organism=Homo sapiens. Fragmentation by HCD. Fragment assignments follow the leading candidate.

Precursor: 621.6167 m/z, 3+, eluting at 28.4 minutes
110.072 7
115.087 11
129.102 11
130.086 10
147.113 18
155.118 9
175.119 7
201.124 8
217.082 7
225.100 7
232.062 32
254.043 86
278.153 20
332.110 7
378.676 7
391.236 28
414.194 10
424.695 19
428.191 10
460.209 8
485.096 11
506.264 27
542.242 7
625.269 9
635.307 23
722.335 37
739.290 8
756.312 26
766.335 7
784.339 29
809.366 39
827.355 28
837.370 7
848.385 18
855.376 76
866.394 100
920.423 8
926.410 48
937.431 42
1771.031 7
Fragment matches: 866.394 is y(8)+; 855.376 is b(9)+; 926.410 is b(10)+; 937.431 is y(9)+; 809.366 is y(7)+; 722.335 is y(6)+; 784.339 is b(8)+; 391.236 is y(3)+; 506.264 is y(4)+; 635.307 is y(5)+; 278.153 is y(2)+; 424.695 is y(8)-H2O++; 848.385 is y(8)-H2O+; 147.113 is y(1)+; 129.102 is y(1)-H2O+; 428.191 is b(9)++; 130.086 is y(1)-NH3+; 460.209 is y(9)-H2O++; 332.110 is internal-SED; 110.072 is immonium H; 217.082 is internal-SE; 766.335 is b(8)-H2O+; 225.100 is internal-SH; 542.242 is b(5)+; 837.370 is b(9)-H2O+
Best match: VMSHSQGGAAAGSSEDLMK (prob. 99%)
Modifications: none | Chemical formula: C74H123N23O29S2 | Theoretical neutral mass: 1861.8298 Da | Mass error: -0.8 ppm | Bonds covered: 12 of 18 | From protein: ADP-ribosylation factor-binding protein GGA1 (GGA1, Q9UJY5) | Organism: Homo sapiens